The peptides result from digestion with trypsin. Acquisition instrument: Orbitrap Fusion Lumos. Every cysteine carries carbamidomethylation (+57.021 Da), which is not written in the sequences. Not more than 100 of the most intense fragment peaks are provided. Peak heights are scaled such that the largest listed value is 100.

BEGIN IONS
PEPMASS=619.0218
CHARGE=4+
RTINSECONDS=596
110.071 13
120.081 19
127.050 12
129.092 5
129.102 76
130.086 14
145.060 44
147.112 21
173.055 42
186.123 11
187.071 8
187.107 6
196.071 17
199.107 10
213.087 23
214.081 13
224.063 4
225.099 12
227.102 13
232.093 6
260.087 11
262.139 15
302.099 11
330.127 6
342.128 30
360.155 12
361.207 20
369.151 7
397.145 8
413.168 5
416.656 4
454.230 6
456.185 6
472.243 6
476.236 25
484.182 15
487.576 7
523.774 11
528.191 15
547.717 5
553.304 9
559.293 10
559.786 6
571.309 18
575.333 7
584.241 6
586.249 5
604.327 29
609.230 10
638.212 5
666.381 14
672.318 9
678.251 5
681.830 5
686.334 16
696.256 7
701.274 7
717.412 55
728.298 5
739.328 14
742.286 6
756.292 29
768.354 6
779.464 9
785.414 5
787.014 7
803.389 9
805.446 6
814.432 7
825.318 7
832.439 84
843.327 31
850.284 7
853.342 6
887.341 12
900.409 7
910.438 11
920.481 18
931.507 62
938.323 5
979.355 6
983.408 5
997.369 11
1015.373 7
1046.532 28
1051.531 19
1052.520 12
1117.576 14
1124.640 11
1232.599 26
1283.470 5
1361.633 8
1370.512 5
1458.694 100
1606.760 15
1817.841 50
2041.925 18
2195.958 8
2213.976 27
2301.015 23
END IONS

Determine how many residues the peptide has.
It contains 23 residues.

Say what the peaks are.
- 147.112: y1 +K
- 262.139: y2 +D
- 361.207: y3 +V
- 476.236: y4 +D
- 604.327: y5 +K
- 717.412: y6 +L
- 832.439: y7 +D
- 931.507: y8 +V
- 1046.532: y9 +D
- 523.774: y9^2
- 1117.576: y10 +A
- 559.293: y10^2
- 1232.599: y11 +D
- 1361.633: y12 +E
- 1458.694: y13 +P
- 803.389: y14^2 +F
- 1817.841: y16 +PD
- 2041.925: y18 +SH
- 2213.976: y20 +GD
- 2301.015: y21 +S
- 173.055: b2 +DG
- 260.087: b3 +S
- 1015.373: b10
- 129.102: y1-H2O
- 130.086: y1-NH3
- 814.432: y7-H2O
- 672.318: y12-H2O^2
- 900.409: y16-H2O^2
- 2195.958: y20-H2O
- 638.212: b7-H2O
- 997.369: b10-H2O
- 547.717: b11-H2O^2
- 145.060: a2
- 232.093: a3
- 187.071: int(DA)
- 199.107: int(PE-CO)
- 213.087: int(PD)
- 225.099: int(SH)
- 227.102: int(PE)
- 302.099: int(DAD)
- 330.127: int(DVD)
- 342.128: int(PED)
- 360.155: int(PDF)
- 397.145: int(GDSH)
- 413.168: int(PEDA)
- 472.243: int(DLKD)
- 528.191: int(PEDAD)
- 586.249: int(PDFPE)
- 701.274: int(PDFPED)
- 110.071: immonium H
- 120.081: immonium F

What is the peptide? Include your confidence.
DGSGDSHPDFPEDADVDLKDVDK
Probability correct: 0.99
Other possibilities: none

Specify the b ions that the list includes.
b2, b3 and b10.

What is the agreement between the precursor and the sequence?
The m/z should be 619.0214 in theory, so the error is +0.7 ppm.

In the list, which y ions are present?
y1, y2, y3, y4, y5, y6, y7, y8, y9, y10, y11, y12, y13, y14, y16, y18, y20 and y21.